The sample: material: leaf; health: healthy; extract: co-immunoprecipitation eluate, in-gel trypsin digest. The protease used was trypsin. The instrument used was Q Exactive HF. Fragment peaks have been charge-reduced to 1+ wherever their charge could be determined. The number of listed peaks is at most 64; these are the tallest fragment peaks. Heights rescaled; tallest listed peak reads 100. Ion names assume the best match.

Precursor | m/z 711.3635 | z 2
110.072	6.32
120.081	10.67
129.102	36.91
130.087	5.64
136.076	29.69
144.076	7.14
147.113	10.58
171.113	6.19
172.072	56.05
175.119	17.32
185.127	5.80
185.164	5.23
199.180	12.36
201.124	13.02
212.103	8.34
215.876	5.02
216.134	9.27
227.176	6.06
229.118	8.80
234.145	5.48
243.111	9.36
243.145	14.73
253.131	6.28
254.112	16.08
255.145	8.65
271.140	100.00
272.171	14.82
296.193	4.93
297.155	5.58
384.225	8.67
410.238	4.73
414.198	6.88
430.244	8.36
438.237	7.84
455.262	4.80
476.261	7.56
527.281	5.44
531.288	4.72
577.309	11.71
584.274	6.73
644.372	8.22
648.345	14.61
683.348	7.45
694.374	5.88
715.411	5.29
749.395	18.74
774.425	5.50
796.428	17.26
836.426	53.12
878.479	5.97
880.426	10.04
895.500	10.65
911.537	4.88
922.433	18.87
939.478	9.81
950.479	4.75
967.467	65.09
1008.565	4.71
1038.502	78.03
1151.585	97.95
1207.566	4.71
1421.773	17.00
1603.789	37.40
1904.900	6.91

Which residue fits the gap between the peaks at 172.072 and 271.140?
That is a gap of 99.068, so it matches valine (V) (residue mass 99.068).

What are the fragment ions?
175.12 y1
272.17 y2
476.26 y4
577.31 y5
648.35 y6
749.40 y7
836.43 y8
967.47 y9
1038.50 y10
1151.59 y11
172.07 b2
271.14 b3
384.23 b4
455.26 b5
255.15 y2-NH3
253.13 b3-H2O
254.11 b3-NH3
438.24 b5-NH3
144.08 a2
243.15 a3
185.13 internal LA
120.08 immonium F

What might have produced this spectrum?
NGVLAMSTATGFPR
Est. probability: 0.99

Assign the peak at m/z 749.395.
The ion y7 gives the peak at m/z 749.395; it corresponds to the last 7 residues (TATGFPR), charge 1+.

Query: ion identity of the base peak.
Identity of m/z 271.140: b3 - the first 3 residues (NGV), charge 1+.

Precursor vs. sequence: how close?
m/z calculated: 711.3639. Resulting error: -0.6 ppm.

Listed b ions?
b2, b3, b4 and b5.